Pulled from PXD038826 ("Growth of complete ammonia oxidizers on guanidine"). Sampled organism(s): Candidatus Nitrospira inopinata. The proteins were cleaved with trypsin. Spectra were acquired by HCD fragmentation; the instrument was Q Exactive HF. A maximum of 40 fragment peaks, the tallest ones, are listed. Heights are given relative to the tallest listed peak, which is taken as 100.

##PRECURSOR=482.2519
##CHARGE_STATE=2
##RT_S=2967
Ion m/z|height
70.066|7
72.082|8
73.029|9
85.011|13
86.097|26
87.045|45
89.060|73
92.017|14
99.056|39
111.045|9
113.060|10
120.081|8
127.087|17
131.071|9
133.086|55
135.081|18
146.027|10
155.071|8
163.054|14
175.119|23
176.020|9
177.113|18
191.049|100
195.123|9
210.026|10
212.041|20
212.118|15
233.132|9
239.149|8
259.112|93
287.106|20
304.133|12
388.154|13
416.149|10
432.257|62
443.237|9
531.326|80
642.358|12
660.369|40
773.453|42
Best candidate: [+43.0058]-M[+15.9949]IEVGSLR
How sure: 0.90
Modified residues: carbamylation on the N-terminus and oxidation on M1
Precursor mass error: +3.9 ppm
Backbone bonds with an ion: 5 of 7
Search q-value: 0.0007
Order not fixed by the main ion series: G5-L7
Fragment assignments: V immonium = 72.082 | L/I immonium = 86.097 | a1+ = 163.054 | y1+ = 175.119 | b1+ = 191.049 | b2+ = 304.133 | y4+ = 432.257 | y5+ = 531.326 | y6-H2O+ = 642.358 | y6+ = 660.369 | y7+ = 773.453